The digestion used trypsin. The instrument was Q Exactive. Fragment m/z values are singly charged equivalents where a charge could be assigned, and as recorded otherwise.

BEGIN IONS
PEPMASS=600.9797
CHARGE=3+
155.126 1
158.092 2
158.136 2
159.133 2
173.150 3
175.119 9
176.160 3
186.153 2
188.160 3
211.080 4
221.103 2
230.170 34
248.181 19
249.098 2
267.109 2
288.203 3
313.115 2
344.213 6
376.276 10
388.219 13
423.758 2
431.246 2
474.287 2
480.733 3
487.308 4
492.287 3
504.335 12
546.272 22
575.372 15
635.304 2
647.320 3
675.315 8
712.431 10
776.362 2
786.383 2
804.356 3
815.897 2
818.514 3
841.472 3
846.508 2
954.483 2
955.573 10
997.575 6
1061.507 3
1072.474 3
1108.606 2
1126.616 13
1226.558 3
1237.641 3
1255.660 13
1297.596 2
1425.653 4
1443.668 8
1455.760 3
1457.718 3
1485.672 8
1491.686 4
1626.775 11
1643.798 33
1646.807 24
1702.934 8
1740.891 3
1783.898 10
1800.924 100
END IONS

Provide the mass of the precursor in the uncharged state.
Result 1799.917 Da; calc: (m/z − 1.00728) × 3.

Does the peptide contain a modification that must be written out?
Yes; a TMT 6/10/11-plex tag on the N-terminus and a TMT 6/10/11-plex tag on K11.

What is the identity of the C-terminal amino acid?
K = lysine.

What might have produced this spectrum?
[TMT6plex]-NSDEEREHAQK[TMT6plex] - very high

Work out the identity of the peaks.
376.28: y1; 504.34: y2; 575.37: y3; 712.43: y4; 841.47: y5; 997.58: y6; 1126.62: y7; 1255.66: y8; 1457.72: y10; 344.21: b1; 431.25: b2; 546.27: b3; 675.32: b4; 804.36: b5; 480.73: b6++; 1226.56: b8; 1297.60: b9; 1425.65: b10; 487.31: y2-NH3; 1108.61: y7-H2O; 1237.64: y8-H2O; 1072.47: b7-NH3; 647.32: a4; 776.36: a5; 1800.92: precursor; 230.17: cleaved tag